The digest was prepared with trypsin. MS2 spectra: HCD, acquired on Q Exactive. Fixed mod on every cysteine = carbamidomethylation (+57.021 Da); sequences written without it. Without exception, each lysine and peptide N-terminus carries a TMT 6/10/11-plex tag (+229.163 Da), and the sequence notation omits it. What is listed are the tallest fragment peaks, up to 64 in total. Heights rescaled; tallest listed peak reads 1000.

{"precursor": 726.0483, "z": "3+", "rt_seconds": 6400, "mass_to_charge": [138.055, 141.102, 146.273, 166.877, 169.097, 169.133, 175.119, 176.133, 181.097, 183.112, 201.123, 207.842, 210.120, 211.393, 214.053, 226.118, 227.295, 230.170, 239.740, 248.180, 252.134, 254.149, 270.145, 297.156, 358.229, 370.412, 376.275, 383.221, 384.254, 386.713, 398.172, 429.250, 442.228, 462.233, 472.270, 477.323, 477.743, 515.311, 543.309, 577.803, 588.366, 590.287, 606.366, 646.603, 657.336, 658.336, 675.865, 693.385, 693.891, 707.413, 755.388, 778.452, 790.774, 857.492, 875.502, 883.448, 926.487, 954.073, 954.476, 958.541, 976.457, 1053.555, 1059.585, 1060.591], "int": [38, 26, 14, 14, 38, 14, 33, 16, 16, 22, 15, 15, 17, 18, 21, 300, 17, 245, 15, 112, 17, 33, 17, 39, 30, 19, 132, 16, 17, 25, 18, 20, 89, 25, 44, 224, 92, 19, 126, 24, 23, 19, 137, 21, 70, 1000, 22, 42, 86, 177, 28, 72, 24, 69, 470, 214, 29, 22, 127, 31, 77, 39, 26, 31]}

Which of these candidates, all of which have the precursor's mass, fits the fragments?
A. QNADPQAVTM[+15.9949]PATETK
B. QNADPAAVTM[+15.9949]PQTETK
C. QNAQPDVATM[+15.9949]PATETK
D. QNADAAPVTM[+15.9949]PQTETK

A - QNADPQAVTM[+15.9949]PATETK. A count of matched b and y ions gives 14 for A, 10 for B, 11 for C and 8 for D.

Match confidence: almost certain, 99%
Fragment assignments: [(376.28, "y1"), (477.32, "y2"), (606.37, "y3"), (707.41, "y4"), (778.45, "y5"), (875.50, "y6"), (358.23, "b1"), (472.27, "b2"), (543.31, "b3"), (658.34, "b4"), (755.39, "b5"), (883.45, "b6"), (954.48, "b7"), (1053.56, "b8"), (857.49, "y6-H2O"), (429.25, "y6-H2O(2+)"), (958.54, "y7-CH4SO"), (1059.59, "y8-CH4SO"), (515.31, "a3"), (926.49, "a7"), (141.10, "int PA-CO"), (169.10, "int PA"), (183.11, "int VT-H2O"), (201.12, "int VT"), (226.12, "int PQ"), (252.13, "int PAT-H2O"), (270.15, "int PAT"), (297.16, "int PQA"), (230.17, "tag ion"), (1060.59, "y8-CH4SO isotope")]